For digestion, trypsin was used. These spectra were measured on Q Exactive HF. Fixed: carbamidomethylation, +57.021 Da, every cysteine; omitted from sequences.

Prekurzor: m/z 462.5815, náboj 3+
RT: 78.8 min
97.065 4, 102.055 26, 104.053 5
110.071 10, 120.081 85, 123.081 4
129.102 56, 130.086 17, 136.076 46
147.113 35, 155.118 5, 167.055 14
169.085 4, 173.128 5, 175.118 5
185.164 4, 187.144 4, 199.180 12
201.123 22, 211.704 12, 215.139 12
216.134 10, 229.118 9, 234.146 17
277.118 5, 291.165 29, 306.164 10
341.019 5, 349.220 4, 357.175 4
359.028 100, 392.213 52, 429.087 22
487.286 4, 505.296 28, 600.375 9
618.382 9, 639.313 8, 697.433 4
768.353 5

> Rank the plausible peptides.
YKEAFELLTGSK
ID confidence: confident, 99%

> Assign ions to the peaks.
* 147.113 = y(1)
* 234.146 = y(2)
* 291.165 = y(3)
* 392.213 = y(4)
* 505.296 = y(5)
* 618.382 = y(6)
* 639.313 = b(5)
* 768.353 = b(6)
* 129.102 = y(1)-H2O
* 130.086 = y(1)-NH3
* 216.134 = y(2)-H2O
* 487.286 = y(5)-H2O
* 600.375 = y(6)-H2O
* 187.144 = LT-CO internal
* 215.139 = LT internal
* 277.118 = FE internal
* 102.055 = Imm-E
* 120.081 = Imm-F
* 136.076 = Imm-Y